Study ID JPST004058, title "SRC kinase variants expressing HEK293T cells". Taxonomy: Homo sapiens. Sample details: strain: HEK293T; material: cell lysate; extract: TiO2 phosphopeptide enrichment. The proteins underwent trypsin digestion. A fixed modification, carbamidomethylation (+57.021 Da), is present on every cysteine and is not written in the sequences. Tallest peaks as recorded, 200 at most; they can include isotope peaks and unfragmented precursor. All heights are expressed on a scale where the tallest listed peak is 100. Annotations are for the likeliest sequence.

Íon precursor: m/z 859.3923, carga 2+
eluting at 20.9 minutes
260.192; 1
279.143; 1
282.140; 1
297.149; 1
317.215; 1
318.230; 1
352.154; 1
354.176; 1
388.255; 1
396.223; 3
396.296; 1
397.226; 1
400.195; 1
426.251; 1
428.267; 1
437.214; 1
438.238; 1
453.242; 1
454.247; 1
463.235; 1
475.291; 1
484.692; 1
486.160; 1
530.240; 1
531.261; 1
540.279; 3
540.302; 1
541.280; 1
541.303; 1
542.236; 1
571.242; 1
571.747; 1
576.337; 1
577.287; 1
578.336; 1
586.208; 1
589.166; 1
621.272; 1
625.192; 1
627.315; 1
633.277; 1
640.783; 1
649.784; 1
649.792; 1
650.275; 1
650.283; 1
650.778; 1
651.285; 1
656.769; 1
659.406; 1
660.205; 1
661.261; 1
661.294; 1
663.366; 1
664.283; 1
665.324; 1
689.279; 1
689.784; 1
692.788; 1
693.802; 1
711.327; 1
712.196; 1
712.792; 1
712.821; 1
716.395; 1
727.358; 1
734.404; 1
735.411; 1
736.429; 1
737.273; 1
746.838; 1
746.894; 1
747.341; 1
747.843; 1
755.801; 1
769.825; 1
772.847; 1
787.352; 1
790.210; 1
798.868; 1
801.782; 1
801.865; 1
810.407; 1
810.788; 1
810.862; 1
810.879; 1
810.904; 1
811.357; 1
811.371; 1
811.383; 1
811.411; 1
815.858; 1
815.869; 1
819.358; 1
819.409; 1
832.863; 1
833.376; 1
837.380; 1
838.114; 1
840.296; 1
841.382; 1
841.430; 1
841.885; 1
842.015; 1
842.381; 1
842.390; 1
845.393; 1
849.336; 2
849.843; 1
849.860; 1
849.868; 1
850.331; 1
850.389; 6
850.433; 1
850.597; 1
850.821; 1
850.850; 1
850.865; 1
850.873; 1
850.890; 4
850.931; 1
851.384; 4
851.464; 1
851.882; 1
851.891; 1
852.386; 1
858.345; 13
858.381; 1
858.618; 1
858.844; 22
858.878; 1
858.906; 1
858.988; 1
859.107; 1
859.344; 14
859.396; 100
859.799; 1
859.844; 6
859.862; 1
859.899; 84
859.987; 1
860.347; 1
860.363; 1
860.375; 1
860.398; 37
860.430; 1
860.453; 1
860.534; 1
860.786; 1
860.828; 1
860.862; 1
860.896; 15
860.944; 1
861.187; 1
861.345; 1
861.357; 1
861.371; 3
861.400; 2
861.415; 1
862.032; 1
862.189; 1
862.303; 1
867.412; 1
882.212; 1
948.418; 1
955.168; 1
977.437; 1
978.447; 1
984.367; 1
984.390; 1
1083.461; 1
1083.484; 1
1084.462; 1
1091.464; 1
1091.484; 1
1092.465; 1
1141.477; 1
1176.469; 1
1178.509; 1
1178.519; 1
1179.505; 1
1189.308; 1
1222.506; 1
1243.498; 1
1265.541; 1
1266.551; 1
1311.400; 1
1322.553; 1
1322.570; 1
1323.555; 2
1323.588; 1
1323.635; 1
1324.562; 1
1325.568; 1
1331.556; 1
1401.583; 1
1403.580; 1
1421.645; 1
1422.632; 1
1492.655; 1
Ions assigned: y_2 (260.192) | y_3 (317.215) | y_4 (388.255) | y_5 (475.291) | y_6 (576.337) | y_7 (663.366) | y_8 (734.404) | y_9 (977.437) | y_10 (1091.484) | y_11 (1178.509) | y_12 (1265.541) | y_12^2 (633.277) | y_13 (1322.570) | y_14 (1421.645) | y_14^2 (711.327) | y_15 (1492.655) | y_15^2 (746.838) | y_16^2 (810.879) | b_4 (396.223) | b_5 (453.242) | b_6 (540.279) | b_7 (627.315) | b_9 (984.390) | b_12 (1243.498) | b_14 (1401.583) | y_8-18 (716.395) | y_16-18^2 (801.865) | b_3-18 (279.143) | p-98^2 (810.407) | p-18^2 (850.389) | p-17^2 (850.873) | p^2 (859.396) | b_4 13C (397.226) | b_6 13C (541.280) | y_8 13C (735.411) | y_15^2 13C (747.341) | y_15^2 13C2 (747.843) | y_9 13C (978.447) | y_11 13C (1179.505) | y_12 13C (1266.551)
Top hit: PQAVGSSNY[Phospho]ASTSAGLK [firm]
Elemental formula: C69H113N20O29P
Precursor mass error: -1.1 ppm
Backbone bonds with an ion: 15 of 16
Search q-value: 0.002
Source protein: BRISC complex subunit Abraxas 2 (ABRAXAS2, Q15018)
Residues: 334-350
Measured neutral mass: 1716.770 Da
Order taken from the database: L16-K17